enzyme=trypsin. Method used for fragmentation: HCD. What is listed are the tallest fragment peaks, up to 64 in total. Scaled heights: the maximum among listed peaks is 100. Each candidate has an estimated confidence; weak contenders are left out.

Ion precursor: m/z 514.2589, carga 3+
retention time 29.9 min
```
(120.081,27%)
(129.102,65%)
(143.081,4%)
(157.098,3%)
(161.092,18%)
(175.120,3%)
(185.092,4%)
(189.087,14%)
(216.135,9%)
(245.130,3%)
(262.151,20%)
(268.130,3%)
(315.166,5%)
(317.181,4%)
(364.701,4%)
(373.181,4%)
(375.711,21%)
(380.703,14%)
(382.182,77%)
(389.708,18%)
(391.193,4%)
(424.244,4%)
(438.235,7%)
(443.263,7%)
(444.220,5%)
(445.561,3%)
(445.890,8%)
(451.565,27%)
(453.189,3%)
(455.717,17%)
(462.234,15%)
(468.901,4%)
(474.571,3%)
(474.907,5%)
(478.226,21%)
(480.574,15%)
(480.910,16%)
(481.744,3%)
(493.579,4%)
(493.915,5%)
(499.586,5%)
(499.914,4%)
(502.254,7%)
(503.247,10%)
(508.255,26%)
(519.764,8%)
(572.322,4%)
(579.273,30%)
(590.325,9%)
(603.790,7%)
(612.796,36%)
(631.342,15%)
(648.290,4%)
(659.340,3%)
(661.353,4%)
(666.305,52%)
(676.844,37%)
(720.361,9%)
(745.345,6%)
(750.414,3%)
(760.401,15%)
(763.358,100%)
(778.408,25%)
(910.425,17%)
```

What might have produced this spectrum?
#1 TSKGEKFPSTSESR (prob. 99%)

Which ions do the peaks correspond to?
120.081: Imm-F, 157.098: internal PS-CO, 161.092: a2, 175.120: y1, 185.092: internal PS, 189.087: b2, 216.135: internal SK, 245.130: internal FP, 262.151: y2, 315.166: internal KGE, 317.181: b3, 373.181: y3-H2O, 380.703: b7-H2O++, 382.182: y7++, 389.708: b7++, 391.193: y3, 438.235: b8++, 443.263: internal KGEK, 451.565: y12+++, 455.717: y8++, 462.234: internal GEKF, 478.226: y4, 480.574: y13+++, 480.910: y13+++ M+1, 503.247: b5, 508.255: p-H2O+++, 519.764: y9++, 579.273: y5, 603.790: y11-H2O++, 612.796: y11++, 631.342: b6, 648.290: y6-H2O, 666.305: y6, 676.844: y12++, 720.361: y13++, 745.345: y7-H2O, 750.414: a7, 760.401: b7-H2O, 763.358: y7, 778.408: b7, 910.425: y8